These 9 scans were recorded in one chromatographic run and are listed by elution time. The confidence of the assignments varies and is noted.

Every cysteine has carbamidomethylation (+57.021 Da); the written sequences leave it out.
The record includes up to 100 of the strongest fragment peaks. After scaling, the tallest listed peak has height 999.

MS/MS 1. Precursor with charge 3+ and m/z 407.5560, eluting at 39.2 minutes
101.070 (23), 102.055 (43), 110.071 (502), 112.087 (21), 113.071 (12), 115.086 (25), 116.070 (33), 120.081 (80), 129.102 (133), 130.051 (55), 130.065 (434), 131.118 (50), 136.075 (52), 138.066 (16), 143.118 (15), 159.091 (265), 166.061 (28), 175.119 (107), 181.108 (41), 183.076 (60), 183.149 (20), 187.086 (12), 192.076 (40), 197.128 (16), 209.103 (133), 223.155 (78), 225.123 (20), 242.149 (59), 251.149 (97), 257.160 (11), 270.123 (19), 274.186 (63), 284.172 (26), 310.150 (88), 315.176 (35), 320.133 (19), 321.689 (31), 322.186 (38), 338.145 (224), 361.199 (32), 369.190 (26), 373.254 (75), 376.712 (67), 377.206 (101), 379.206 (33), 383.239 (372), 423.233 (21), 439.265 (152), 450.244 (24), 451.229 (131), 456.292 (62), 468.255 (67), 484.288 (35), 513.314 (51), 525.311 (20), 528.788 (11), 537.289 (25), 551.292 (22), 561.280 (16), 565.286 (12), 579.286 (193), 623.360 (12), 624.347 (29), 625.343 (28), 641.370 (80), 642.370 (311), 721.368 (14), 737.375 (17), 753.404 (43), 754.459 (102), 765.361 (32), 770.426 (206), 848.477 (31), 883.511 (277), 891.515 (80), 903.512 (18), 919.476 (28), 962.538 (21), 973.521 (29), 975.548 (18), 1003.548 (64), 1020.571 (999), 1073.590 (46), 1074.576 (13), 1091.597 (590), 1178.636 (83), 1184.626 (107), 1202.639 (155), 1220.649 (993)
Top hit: ERSRLQEFR, fairly high, 95%
Matched intensity: 35%
Annotation:
| m/z | ion |
|---|---|
| 101.070 | imm. Q |
| 102.055 | a1+ |
| 112.087 | imm. R-NH3 |
| 120.081 | imm. F |
| 175.119 | y1+ |
| 321.689 | b5++ |
| 322.186 | y2+ |
| 376.712 | b6-H2O++ |
| 377.206 | b6-NH3++ |
| 451.229 | y3+ |
| 468.255 | y7++ |
| 561.280 | y4-H2O+ |
| 579.286 | y4+ |
| 625.343 | b5-NH3+ |
| 642.370 | b5+ |
| 753.404 | b6-NH3+ |
| 770.426 | b6+ |
| 848.477 | y6+ |
| 1073.590 | y8-H2O+ |
| 1074.576 | y8-NH3+ |
| 1091.597 | y8+ |
| 1220.649 | prec+ |

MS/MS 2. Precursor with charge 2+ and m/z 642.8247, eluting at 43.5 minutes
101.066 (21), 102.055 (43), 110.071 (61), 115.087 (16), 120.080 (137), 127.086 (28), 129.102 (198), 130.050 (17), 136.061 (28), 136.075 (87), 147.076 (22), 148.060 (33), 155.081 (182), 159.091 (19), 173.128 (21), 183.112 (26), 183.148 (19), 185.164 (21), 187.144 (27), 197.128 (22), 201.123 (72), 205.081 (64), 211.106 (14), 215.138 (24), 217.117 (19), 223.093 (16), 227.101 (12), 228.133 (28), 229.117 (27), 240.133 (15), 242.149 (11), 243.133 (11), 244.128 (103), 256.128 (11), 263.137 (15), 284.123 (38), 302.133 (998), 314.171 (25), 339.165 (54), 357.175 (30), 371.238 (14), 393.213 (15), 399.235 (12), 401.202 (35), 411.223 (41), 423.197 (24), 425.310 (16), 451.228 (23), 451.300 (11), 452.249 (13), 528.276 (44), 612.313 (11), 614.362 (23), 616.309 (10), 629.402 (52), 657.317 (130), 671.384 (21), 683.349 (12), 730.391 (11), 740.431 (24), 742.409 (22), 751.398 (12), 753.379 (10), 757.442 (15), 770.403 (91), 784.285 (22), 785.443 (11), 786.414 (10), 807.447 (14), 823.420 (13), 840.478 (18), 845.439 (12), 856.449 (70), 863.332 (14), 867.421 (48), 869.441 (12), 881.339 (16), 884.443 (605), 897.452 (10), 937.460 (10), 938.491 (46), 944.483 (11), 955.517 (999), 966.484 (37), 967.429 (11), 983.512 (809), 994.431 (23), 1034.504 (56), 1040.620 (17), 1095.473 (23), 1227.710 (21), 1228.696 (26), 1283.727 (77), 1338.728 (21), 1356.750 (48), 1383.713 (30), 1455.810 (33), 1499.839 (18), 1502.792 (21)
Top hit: RELEELNVPGE, high, 98%
Matched intensity: 69%
Annotation:
| m/z | ion |
|---|---|
| 102.055 | imm. E |
| 127.086 | int(PG-CO) |
| 130.050 | y1-H2O+ |
| 148.060 | y1+ |
| 155.081 | int(PG) |
| 197.128 | int(VP) |
| 205.081 | y2+ |
| 215.138 | int(EL-CO) |
| 228.133 | int(LN) |
| 243.133 | int(EL) |
| 284.123 | y3-H2O+ |
| 302.133 | y3+ |
| 339.165 | int(ELN-H2O) |
| 357.175 | int(ELN) |
| 371.238 | a3+ |
| 399.235 | b3+ |
| 401.202 | y4+ |
| 528.276 | b4+ |
| 657.317 | b5+ |
| 742.409 | a6+ |
| 753.379 | b6-NH3+ |
| 770.403 | b6+ |
| 856.449 | a7+ |
| 867.421 | b7-NH3+ |
| 884.443 | b7+ |
| 955.517 | a8+ |
| 966.484 | b8-NH3+ |
| 983.512 | b8+ |

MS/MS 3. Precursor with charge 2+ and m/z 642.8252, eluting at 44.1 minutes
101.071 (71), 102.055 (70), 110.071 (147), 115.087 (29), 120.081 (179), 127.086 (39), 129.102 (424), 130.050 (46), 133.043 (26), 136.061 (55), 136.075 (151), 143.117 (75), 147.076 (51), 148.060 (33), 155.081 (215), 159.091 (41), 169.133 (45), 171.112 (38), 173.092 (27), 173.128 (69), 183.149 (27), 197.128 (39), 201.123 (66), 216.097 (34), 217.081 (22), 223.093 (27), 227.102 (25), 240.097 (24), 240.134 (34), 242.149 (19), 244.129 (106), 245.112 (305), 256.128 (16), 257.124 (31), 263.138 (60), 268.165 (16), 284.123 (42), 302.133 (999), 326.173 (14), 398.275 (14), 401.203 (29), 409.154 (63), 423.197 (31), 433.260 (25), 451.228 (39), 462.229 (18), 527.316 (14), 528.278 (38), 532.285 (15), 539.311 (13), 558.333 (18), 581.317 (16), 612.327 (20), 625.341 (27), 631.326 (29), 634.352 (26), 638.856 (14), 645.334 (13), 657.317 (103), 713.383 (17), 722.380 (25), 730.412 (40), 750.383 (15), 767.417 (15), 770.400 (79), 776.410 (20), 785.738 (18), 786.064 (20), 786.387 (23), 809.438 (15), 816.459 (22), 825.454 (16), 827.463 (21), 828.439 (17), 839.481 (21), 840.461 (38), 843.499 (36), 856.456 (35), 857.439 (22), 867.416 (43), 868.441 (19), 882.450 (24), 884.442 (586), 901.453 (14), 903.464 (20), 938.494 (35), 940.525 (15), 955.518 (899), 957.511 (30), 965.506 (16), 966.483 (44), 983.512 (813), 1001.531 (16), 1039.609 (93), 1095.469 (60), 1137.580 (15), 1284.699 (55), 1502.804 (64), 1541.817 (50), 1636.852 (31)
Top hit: RELEELNVPGE, fairly high, 95%
Matched intensity: 50%
Annotation:
| m/z | ion |
|---|---|
| 102.055 | imm. E |
| 130.050 | y1-H2O+ |
| 148.060 | y1+ |
| 284.123 | y3-H2O+ |
| 302.133 | y3+ |
| 401.203 | y4+ |
| 528.278 | b4+ |
| 657.317 | b5+ |
| 770.400 | b6+ |
| 867.416 | b7-NH3+ |
| 884.442 | b7+ |
| 955.518 | a8+ |
| 965.506 | b8-H2O+ |
| 966.483 | b8-NH3+ |
| 983.512 | b8+ |
| 1137.580 | b10+ |

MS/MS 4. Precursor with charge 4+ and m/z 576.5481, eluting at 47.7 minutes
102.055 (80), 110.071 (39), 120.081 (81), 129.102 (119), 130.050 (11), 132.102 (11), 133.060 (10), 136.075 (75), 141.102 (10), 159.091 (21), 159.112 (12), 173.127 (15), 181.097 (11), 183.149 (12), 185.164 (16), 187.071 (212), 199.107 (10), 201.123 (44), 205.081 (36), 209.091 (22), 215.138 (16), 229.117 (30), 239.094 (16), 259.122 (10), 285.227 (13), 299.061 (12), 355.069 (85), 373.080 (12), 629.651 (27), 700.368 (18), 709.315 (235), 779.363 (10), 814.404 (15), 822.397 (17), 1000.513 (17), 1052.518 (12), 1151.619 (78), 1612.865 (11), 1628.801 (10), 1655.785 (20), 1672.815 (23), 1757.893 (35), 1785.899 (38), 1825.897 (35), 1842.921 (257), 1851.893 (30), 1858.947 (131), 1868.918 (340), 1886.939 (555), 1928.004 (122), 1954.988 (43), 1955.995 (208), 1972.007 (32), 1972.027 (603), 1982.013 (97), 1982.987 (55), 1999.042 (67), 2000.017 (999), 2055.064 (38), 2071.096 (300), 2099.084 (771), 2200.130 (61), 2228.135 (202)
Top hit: NCRINRYGYFRATITIVEG, fairly high, 90%
Matched intensity: 74%
Annotation:
| m/z | ion |
|---|---|
| 102.055 | imm. E |
| 120.081 | imm. F |
| 136.075 | imm. Y |
| 187.071 | y2-H2O+ |
| 201.123 | int(VE-CO) |
| 205.081 | y2+ |
| 215.138 | int(TI) |
| 229.117 | int(VE) |
| 629.651 | b15+++ |
| 700.368 | b17+++ |
| 814.404 | b6+ |
| 1000.513 | b16++ |
| 1655.785 | b13-NH3+ |
| 1672.815 | b13+ |
| 1757.893 | a14+ |
| 1785.899 | b14+ |
| 1858.947 | a15+ |
| 1868.918 | b15-H2O+ |
| 1886.939 | b15+ |
| 1972.027 | a16+ |
| 1982.013 | b16-H2O+ |
| 1982.987 | b16-NH3+ |
| 2000.017 | b16+ |
| 2071.096 | a17+ |
| 2099.084 | b17+ |
| 2200.130 | a18+ |
| 2228.135 | b18+ |

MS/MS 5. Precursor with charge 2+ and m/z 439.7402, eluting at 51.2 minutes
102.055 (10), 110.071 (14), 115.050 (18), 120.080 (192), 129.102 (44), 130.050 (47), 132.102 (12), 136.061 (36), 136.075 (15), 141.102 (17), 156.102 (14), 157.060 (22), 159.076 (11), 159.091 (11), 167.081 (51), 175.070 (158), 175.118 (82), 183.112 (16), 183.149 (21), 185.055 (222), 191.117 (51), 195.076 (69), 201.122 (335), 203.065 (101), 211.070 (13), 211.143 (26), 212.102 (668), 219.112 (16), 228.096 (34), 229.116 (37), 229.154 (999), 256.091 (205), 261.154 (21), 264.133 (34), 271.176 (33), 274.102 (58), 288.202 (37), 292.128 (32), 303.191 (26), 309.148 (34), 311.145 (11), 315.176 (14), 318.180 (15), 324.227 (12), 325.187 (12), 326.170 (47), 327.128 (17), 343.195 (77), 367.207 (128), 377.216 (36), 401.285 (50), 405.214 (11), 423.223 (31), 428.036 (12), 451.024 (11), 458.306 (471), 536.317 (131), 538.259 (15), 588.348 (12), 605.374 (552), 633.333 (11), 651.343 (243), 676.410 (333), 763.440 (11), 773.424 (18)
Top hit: DSAFGLLR, high, 99%
Matched intensity: 43%
Annotation:
| m/z | ion |
|---|---|
| 120.080 | imm. F |
| 159.076 | int(SA) |
| 175.070 | a2+ |
| 175.118 | y1+ |
| 185.055 | b2-H2O+ |
| 191.117 | int(AF-CO) |
| 203.065 | b2+ |
| 219.112 | int(AF) |
| 256.091 | b3-H2O+ |
| 271.176 | y2-NH3+ |
| 274.102 | b3+ |
| 288.202 | y2+ |
| 303.191 | y5++ |
| 318.180 | int(FGL) |
| 401.285 | y3+ |
| 458.306 | y4+ |
| 588.348 | y5-NH3+ |
| 605.374 | y5+ |
| 676.410 | y6+ |
| 763.440 | y7+ |

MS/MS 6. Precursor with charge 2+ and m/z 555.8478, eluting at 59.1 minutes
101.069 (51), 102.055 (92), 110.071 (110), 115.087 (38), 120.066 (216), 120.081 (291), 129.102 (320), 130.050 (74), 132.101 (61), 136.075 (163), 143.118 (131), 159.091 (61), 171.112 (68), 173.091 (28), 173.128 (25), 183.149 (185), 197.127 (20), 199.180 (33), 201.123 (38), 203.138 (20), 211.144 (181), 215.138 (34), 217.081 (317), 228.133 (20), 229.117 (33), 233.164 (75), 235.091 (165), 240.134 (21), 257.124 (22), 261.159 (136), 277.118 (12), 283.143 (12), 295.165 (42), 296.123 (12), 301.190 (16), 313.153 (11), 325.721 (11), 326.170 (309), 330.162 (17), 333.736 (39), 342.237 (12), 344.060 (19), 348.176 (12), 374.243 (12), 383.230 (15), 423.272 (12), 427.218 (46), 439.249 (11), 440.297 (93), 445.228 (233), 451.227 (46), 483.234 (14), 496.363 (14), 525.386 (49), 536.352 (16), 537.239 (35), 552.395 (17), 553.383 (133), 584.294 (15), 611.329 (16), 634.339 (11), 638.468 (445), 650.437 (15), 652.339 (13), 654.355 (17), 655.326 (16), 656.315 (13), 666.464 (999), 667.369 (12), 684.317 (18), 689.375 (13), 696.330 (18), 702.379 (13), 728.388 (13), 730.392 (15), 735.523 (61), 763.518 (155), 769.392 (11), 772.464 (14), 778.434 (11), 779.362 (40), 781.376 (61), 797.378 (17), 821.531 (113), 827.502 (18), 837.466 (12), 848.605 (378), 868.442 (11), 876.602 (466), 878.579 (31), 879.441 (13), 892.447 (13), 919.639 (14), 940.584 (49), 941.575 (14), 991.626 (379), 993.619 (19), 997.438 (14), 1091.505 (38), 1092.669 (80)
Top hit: AVLRLLPLDT, high, 98%
Matched intensity: 67%
Annotation:
| m/z | ion |
|---|---|
| 102.055 | y1-H2O+ |
| 120.066 | y1+ |
| 143.118 | a2+ |
| 171.112 | b2+ |
| 183.149 | int(LP-CO) |
| 201.123 | int(LD-CO) |
| 211.144 | int(LP) |
| 217.081 | y2-H2O+ |
| 229.117 | int(LD) |
| 235.091 | y2+ |
| 326.170 | int(PLD) |
| 330.162 | y3-H2O+ |
| 333.736 | b6++ |
| 348.176 | y3+ |
| 423.272 | b4-NH3+ |
| 427.218 | y4-H2O+ |
| 440.297 | b4+ |
| 445.228 | y4+ |
| 496.363 | int(LRLL) |
| 525.386 | a5+ |
| 536.352 | b5-NH3+ |
| 553.383 | b5+ |
| 638.468 | a6+ |
| 666.464 | b6+ |
| 735.523 | a7+ |
| 763.518 | b7+ |
| 827.502 | y7+ |
| 848.605 | a8+ |
| 876.602 | b8+ |
| 940.584 | y8+ |
| 991.626 | b9+ |

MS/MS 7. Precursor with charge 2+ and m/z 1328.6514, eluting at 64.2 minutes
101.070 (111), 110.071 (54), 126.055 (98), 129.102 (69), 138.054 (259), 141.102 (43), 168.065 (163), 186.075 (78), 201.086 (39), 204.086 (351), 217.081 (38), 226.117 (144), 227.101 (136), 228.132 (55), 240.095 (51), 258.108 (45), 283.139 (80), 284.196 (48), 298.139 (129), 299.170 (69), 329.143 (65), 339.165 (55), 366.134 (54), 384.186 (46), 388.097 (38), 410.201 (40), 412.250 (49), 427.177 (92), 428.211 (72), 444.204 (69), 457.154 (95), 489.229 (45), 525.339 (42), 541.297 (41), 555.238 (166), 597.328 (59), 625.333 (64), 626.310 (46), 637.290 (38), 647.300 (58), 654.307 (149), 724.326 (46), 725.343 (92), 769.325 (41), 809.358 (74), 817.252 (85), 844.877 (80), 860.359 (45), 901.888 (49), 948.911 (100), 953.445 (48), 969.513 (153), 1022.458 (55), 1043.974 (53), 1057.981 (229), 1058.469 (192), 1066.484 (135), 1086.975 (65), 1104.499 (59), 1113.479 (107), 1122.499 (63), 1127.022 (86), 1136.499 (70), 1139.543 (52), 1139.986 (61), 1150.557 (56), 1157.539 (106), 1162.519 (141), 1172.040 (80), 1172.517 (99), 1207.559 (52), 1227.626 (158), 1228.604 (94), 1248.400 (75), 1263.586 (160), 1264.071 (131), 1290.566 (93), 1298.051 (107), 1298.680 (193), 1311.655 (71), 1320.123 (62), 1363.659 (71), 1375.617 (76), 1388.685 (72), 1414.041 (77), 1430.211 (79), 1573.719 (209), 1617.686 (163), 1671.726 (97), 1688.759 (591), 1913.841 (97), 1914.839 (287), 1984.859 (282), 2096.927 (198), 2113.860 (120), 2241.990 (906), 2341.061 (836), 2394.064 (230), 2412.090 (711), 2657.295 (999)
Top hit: unidentified

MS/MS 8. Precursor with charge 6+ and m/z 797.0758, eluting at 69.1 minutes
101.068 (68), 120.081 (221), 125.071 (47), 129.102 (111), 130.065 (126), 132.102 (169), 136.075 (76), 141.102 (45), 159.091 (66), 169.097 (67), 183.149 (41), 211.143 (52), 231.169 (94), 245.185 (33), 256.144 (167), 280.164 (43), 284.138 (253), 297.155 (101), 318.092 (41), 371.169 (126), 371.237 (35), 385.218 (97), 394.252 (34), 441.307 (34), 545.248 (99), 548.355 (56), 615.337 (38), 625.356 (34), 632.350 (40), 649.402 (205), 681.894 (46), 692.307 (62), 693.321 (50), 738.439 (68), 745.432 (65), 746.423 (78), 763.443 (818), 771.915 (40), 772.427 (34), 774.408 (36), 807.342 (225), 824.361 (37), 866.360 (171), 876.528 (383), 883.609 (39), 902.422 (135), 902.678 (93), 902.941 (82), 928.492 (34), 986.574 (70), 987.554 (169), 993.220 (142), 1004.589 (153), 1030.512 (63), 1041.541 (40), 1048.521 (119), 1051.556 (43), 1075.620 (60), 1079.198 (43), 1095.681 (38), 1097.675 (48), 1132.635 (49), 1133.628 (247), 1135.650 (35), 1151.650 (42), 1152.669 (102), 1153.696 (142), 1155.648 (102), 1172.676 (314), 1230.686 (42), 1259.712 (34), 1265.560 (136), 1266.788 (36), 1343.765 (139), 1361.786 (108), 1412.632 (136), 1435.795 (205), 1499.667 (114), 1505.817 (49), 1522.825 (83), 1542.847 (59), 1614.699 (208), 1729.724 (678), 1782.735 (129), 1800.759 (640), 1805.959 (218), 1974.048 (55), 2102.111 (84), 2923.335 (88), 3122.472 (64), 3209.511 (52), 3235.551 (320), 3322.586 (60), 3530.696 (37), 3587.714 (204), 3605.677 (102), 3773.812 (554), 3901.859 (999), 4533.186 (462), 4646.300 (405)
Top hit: none found

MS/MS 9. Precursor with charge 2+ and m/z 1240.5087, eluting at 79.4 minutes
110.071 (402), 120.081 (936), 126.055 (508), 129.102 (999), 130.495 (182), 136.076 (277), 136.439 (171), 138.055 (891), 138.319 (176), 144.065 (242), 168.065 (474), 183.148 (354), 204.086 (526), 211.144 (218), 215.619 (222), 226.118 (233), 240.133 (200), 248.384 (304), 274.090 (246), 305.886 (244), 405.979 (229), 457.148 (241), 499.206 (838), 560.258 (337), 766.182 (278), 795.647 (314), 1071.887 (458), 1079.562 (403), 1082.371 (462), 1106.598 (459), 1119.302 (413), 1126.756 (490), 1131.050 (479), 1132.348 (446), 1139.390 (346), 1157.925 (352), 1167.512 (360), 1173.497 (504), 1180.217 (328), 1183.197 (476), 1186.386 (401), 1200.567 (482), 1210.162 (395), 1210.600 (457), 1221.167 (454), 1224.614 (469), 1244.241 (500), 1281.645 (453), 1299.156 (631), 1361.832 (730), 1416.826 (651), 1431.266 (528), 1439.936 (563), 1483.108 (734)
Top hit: unknown

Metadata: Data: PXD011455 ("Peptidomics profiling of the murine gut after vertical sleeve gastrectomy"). Material from Mus musculus was analysed. The study asks whether raised plasma GLP-1 and PYY after bariatric surgery come from changes in gut hormone production. Peptides were profiled in stomach, intestinal regions and pancreas of mice after vertical sleeve gastrectomy or sham surgery. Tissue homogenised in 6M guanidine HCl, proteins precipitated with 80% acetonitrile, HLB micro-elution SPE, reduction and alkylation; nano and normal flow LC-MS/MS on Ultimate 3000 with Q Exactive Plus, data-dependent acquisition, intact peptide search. Experimental condition: extract: 80% acetonitrile supernatant, HLB solid phase extraction, reduced and alkylated peptides. Note that the peptides were measured with no protease digestion.